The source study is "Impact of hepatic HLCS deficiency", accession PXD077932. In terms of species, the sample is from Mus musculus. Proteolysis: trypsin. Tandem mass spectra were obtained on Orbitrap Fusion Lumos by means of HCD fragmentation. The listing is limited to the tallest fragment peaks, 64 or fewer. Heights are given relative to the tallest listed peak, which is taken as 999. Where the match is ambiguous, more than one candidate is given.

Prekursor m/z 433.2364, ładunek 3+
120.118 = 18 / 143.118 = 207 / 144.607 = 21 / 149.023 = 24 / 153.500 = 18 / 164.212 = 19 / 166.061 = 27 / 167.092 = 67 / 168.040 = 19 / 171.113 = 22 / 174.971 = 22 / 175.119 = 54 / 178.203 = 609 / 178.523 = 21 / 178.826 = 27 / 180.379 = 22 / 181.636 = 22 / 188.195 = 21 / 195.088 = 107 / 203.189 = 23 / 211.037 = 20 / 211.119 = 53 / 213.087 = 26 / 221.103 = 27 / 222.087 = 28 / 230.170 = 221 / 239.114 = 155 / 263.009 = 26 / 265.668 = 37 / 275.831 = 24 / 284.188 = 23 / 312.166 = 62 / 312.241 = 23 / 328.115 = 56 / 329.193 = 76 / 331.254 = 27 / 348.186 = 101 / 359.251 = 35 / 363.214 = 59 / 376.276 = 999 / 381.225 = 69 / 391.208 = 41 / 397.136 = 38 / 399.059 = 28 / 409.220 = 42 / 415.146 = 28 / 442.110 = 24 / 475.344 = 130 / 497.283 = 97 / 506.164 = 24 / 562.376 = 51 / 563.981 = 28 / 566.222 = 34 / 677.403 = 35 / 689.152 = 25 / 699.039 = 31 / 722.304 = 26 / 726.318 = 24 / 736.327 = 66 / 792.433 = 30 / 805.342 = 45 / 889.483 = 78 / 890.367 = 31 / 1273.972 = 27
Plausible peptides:
1. GLTHPDDSVK(tmt), probability 99%
Elemental formula: C53[13C]4H93N14[15N]O19; Calculated monoisotopic mass: 1296.6877 Da; Bonds covered: 7 of 9; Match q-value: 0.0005; Precursor neutral mass: 1296.687 Da
Fragment assignments: 376.28 y1, 475.34 y2, 562.38 y3, 677.40 y4, 792.43 y5, 889.48 y6, 171.11 b2, 409.22 b4, 736.33 b7, 359.25 y1-NH3, 391.21 b4-H2O, 805.34 b8-H2O, 143.12 a2, 381.23 a4, 328.12 internal PDD, 415.15 internal PDDS, 230.17 cleaved tag